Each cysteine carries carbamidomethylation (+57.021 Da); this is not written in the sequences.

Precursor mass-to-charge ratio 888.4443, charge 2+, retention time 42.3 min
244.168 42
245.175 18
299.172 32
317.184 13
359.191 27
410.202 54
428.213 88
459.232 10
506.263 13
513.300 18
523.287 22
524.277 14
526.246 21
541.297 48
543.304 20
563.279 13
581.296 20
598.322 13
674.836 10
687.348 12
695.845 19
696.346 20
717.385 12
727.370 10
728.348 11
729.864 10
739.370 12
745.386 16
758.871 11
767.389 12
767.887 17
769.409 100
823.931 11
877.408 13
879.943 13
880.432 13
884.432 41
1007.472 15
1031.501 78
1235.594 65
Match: EIGQLGFFDPEAIDPK
Confidence: 99%
Other candidates: none found
Monoisotopic mass: 1774.8778 Da
Mass error: -2.1 ppm
Intensity explained: 83%
Bonds covered: 11 of 15
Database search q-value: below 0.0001
Peak assignments: 244.17: y_2; 359.19: y_3; 543.30: y_5; 769.41: y_7; 884.43: y_8; 1031.50: y_9; 1235.59: y_11; 674.84: y_12++; 767.39: y_14++; 823.93: y_15++; 428.21: b_4; 541.30: b_5; 598.32: b_6; 745.39: b_7; 1007.47: b_9; 729.86: y_13-H2O++; 758.87: y_14-NH3++; 410.20: b_4-H2O; 523.29: b_5-H2O; 524.28: b_5-NH3; 581.30: b_6-NH3; 727.37: b_7-H2O; 728.35: b_7-NH3; 513.30: a_5; 879.94: p-NH3++; 299.17: internal IGQ; 526.25: internal PEAID; 767.89: y_14++ M+1

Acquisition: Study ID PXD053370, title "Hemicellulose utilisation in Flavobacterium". The sample was prepared from Flavobacterium sp. F52. Digestion of the proteins employed trypsin. Measured on Orbitrap Fusion.